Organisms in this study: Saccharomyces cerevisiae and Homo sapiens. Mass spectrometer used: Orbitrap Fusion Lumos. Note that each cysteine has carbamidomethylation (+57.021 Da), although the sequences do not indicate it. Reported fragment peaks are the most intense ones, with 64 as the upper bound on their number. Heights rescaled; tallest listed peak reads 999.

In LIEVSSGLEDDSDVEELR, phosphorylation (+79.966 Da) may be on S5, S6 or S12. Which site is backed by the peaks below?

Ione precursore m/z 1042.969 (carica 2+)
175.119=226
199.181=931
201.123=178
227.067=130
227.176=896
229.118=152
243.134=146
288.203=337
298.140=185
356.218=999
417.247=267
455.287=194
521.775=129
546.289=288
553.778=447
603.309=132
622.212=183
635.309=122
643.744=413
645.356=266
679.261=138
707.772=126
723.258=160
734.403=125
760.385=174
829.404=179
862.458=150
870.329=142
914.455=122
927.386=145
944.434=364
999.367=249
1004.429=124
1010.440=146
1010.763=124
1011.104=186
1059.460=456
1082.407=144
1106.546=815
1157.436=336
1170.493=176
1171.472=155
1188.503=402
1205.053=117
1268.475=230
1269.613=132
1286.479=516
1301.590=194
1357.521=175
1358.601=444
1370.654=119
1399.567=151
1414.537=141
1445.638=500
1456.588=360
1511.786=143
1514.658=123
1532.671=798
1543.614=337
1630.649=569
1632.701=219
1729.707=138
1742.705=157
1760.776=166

With the modification at S12, the peptide reads LIEVSSGLEDDS[+79.9663]DVEELR. S12 fits y(10)++ at 643.744, y(10) at 1286.479 and y(12) at 1456.588; the alternative, S6, fails to. The fragment evidence, y(10)++ at 643.744, y(10) at 1286.479 and y(12) at 1456.588, agrees with S12 but not with S5.

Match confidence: firm, 99%
Annotated peaks: 356.218 -> b(3); 199.181 -> a(2); 227.176 -> b(2); 1532.671 -> y(14)-H3PO4; 1630.649 -> y(14); 1286.479 -> y(10); 1445.638 -> y(13)-H3PO4; 1059.460 -> y(9)-H3PO4; 1358.601 -> y(12)-H3PO4; 643.744 -> y(10)++; 1188.503 -> y(10)-H3PO4; 944.434 -> y(8)-H3PO4; 1456.588 -> y(12); 288.203 -> y(2); 1543.614 -> y(13); 1157.436 -> y(9); 546.289 -> y(4); 417.247 -> y(3); 645.356 -> y(5); 1268.475 -> y(10)-H2O; 175.119 -> y(1); 455.287 -> b(4); 1301.590 -> y(11)-H3PO4; 829.404 -> y(7)-H3PO4; 201.123 -> int EV-CO; 760.385 -> y(6); 1760.776 -> y(16)-H3PO4; 229.118 -> int EV; 1399.567 -> y(11); 243.134 -> int IE; 927.386 -> y(7); 1729.707 -> y(15)